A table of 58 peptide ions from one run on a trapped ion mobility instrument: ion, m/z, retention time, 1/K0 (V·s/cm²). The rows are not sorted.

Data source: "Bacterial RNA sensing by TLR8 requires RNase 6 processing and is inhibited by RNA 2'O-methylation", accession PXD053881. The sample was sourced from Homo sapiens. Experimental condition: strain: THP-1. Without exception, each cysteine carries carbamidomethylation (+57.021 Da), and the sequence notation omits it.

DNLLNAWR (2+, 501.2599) RT 60.2 min; 1/K0 = 0.831
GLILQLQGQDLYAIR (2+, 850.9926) RT 80.9 min; 1/K0 = 1.081
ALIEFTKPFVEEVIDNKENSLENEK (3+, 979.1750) RT 81.3 min; 1/K0 = 1.041
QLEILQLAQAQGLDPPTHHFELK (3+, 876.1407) RT 80.1 min; 1/K0 = 1.013
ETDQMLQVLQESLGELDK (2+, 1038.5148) RT 91.7 min; 1/K0 = 1.221
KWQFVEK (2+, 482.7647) RT 20.3 min; 1/K0 = 0.838
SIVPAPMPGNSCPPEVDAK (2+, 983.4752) RT 54.6 min; 1/K0 = 1.133
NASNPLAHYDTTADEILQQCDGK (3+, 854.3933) RT 66.4 min; 1/K0 = 0.953
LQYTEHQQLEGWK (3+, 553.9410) RT 35.0 min; 1/K0 = 0.812
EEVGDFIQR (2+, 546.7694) RT 38.5 min; 1/K0 = 0.833
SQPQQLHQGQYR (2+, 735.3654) RT 7.5 min; 1/K0 = 1.017
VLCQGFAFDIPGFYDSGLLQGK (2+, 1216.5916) RT 90.7 min; 1/K0 = 1.292
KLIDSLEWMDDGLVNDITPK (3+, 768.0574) RT 86.5 min; 1/K0 = 0.908
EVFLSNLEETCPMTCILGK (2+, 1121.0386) RT 86.0 min; 1/K0 = 1.242
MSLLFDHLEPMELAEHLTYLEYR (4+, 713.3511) RT 90.3 min; 1/K0 = 0.966
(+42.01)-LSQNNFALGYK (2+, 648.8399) RT 54.1 min; 1/K0 = 0.959
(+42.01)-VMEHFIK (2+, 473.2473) RT 49.1 min; 1/K0 = 0.817
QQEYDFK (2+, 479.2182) RT 14.8 min; 1/K0 = 0.833
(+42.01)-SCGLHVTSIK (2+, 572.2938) RT 27.4 min; 1/K0 = 0.895
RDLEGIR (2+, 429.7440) RT 4.3 min; 1/K0 = 0.810
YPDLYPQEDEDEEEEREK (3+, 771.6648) RT 38.3 min; 1/K0 = 0.944
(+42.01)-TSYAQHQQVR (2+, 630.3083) RT 7.8 min; 1/K0 = 0.944
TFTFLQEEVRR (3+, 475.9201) RT 50.5 min; 1/K0 = 0.782
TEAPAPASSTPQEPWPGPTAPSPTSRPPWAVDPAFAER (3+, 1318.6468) RT 78.0 min; 1/K0 = 1.114
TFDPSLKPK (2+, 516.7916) RT 17.8 min; 1/K0 = 0.879
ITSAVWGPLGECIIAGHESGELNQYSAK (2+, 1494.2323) RT 77.6 min; 1/K0 = 1.438
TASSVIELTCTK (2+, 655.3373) RT 37.3 min; 1/K0 = 0.941
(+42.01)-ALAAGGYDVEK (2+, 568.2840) RT 33.6 min; 1/K0 = 0.892
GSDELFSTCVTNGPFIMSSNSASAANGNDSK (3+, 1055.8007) RT 77.7 min; 1/K0 = 1.023
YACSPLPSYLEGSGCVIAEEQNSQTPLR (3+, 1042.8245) RT 77.5 min; 1/K0 = 1.036
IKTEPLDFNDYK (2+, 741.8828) RT 43.9 min; 1/K0 = 0.996
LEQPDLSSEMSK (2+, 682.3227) RT 37.2 min; 1/K0 = 0.964
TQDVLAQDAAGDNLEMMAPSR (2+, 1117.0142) RT 66.4 min; 1/K0 = 1.221
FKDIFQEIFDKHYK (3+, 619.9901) RT 69.4 min; 1/K0 = 0.896
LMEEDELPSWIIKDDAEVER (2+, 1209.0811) RT 77.3 min; 1/K0 = 1.257
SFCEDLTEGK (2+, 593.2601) RT 31.6 min; 1/K0 = 0.904
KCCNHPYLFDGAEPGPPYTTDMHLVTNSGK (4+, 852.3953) RT 62.6 min; 1/K0 = 0.992
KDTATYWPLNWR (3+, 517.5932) RT 67.9 min; 1/K0 = 0.789
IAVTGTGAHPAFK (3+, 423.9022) RT 22.1 min; 1/K0 = 0.763
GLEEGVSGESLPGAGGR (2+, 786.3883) RT 40.9 min; 1/K0 = 1.007
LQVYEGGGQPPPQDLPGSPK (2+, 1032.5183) RT 48.8 min; 1/K0 = 1.176
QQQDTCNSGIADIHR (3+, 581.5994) RT 15.7 min; 1/K0 = 0.861
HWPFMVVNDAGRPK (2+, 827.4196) RT 47.9 min; 1/K0 = 1.136
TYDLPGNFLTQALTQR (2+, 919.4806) RT 85.5 min; 1/K0 = 1.137
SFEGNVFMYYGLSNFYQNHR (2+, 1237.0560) RT 84.2 min; 1/K0 = 1.375
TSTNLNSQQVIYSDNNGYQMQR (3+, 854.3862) RT 46.2 min; 1/K0 = 0.938
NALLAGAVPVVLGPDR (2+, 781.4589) RT 76.8 min; 1/K0 = 1.033
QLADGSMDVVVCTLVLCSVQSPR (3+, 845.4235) RT 89.1 min; 1/K0 = 1.078
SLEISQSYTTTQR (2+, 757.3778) RT 33.1 min; 1/K0 = 1.009
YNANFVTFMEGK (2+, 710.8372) RT 70.7 min; 1/K0 = 0.964
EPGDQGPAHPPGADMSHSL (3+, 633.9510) RT 33.6 min; 1/K0 = 0.859
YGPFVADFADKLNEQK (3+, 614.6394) RT 67.4 min; 1/K0 = 0.829
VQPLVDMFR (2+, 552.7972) RT 69.0 min; 1/K0 = 0.878
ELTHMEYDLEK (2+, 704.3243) RT 30.5 min; 1/K0 = 0.975
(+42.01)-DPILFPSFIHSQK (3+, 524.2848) RT 72.9 min; 1/K0 = 0.835
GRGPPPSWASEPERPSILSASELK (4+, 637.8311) RT 56.3 min; 1/K0 = 0.814
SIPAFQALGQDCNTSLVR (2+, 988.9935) RT 71.0 min; 1/K0 = 1.156
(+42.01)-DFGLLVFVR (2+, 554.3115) RT 94.5 min; 1/K0 = 0.894